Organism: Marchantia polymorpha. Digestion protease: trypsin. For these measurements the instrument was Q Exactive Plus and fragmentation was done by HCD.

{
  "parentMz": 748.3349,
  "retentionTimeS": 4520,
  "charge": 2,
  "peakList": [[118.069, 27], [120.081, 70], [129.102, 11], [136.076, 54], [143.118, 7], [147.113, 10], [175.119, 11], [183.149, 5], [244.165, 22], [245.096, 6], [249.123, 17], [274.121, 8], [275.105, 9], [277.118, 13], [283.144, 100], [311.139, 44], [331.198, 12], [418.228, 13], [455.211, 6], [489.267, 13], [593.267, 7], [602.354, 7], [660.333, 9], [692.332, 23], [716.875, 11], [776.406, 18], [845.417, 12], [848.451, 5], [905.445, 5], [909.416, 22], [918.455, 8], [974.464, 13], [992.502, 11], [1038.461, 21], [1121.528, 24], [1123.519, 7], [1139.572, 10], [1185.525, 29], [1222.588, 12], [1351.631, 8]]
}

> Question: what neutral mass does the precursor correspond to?
First m/z − 1.00728, then × 2: 1494.655 Da.

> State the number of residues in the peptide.
Residues: 12.

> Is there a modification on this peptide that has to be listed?
Reportable modification: yes; carbamidomethylation on C5 and oxidation on M6.

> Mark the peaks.
147.113	y1 +K
244.165	y2 +P
331.198	y3 +S
418.228	y4 +S
489.267	y5 +A
602.354	y6 +L
909.416	y8 +C(cam)M(ox)
455.211	y8 2+
1038.461	y9 +E
1185.525	y10 +F
593.267	y10 2+
311.139	b2 +FY
129.102	y1-H2O
845.417	y8-CH4SO
974.464	y9-CH4SO
1121.528	y10-CH4SO
283.144	a2
249.123	int. FE-CO
277.118	int. FE
120.081	imm F
136.076	imm Y

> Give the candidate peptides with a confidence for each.
FYFEC(cam)M(ox)LASSPK
Match probability: 0.99
Runners-up: none close